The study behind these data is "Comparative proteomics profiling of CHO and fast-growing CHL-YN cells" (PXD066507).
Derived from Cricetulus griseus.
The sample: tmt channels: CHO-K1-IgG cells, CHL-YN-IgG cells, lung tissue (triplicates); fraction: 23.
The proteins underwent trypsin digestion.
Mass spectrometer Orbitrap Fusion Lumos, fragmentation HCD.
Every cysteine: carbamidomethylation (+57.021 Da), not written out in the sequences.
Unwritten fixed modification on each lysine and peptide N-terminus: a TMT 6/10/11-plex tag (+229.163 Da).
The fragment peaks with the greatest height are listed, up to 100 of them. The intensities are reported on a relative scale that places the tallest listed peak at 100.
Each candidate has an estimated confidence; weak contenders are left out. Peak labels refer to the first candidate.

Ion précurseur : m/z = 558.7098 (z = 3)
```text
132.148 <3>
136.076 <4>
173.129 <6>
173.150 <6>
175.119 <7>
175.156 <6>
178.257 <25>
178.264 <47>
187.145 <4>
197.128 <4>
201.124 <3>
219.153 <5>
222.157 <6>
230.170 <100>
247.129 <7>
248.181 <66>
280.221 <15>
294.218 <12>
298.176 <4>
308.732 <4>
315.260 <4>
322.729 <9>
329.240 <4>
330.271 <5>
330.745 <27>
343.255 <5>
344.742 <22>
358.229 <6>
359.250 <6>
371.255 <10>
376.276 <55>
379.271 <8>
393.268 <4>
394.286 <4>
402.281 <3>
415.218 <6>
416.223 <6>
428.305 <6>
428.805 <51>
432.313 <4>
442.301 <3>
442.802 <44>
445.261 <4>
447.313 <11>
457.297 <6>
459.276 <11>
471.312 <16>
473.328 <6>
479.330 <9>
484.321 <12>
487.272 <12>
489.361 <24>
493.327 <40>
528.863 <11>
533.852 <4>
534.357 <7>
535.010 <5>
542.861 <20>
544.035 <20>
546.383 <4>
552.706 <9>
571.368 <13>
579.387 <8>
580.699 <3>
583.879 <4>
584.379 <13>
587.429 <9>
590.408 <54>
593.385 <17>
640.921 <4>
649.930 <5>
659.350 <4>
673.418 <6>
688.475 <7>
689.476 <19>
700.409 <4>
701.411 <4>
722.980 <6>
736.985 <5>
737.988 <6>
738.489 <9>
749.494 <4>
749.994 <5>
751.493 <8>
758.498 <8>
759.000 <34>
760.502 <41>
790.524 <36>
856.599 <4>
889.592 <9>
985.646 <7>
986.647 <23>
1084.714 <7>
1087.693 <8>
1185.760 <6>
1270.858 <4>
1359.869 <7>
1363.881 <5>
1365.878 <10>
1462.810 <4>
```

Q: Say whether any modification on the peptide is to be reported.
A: No, none to report.

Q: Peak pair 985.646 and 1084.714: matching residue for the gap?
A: Measured gap 99.068 versus residue mass 99.068: a match to valine (V).

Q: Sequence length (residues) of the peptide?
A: It has 9 residues.

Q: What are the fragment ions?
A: 230.17 tag ion, 294.22 b1(2+), 298.18 internal TPV, 344.74 b2(2+), 359.25 y1-NH3, 376.28 y1, 393.27 b3(2+), 442.80 b4(2+), 484.32 b5-H2O(2+), 489.36 y2, 493.33 b5(2+), 533.85 b6-H2O(2+), 542.86 b6(2+), 552.71 precursor-H2O(3+), 584.38 b7-H2O(2+), 587.43 b1, 590.41 y3, 593.39 b7(2+), 640.92 b8-H2O(2+), 649.93 b8(2+), 688.48 b2, 689.48 y4, 790.52 y5, 889.59 y6, 985.65 b5, 986.65 y7, 1084.71 b6, 1087.69 y8, 1185.76 b7

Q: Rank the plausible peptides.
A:
- KTPVTVTLK, probability 0.99

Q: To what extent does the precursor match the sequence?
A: That is an error of +1.0 ppm, since the calculated m/z is 558.7093.

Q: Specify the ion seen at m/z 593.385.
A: It is b7(2+) at m/z 593.385: the first 7 residues (KTPVTVT), charge 2+.